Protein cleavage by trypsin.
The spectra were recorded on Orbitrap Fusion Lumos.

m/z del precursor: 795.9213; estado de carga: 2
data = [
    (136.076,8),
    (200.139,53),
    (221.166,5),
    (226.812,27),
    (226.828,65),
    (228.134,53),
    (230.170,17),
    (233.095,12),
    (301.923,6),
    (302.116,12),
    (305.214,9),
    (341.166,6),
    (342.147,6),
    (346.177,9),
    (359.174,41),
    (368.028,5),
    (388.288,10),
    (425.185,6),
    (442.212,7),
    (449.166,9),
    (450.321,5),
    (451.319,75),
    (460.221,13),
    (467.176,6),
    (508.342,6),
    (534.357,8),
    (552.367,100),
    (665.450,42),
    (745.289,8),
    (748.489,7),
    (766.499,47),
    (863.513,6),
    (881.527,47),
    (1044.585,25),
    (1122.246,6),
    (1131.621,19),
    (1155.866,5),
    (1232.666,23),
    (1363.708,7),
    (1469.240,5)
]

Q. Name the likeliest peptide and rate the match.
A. NLMTSYDTLTK(+304.21) (confidence 0.99)

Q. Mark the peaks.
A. 136.076 is imm. Y, 200.139 is a(2), 228.134 is b(2), 233.095 is MT internal, 305.214 is intact tag, 341.166 is b(3)-H2O, 342.147 is b(3)-NH3, 346.177 is LMT internal, 359.174 is b(3), 442.212 is b(4)-H2O, 451.319 is y(1), 460.221 is b(4), 467.176 is TSYD internal, 534.357 is y(2)-H2O, 552.367 is y(2), 665.450 is y(3), 748.489 is y(4)-H2O, 766.499 is y(4), 863.513 is y(5)-H2O, 881.527 is y(5), 1044.585 is y(6), 1131.621 is y(7), 1232.666 is y(8), 1363.708 is y(9)

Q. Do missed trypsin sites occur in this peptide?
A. No missed sites.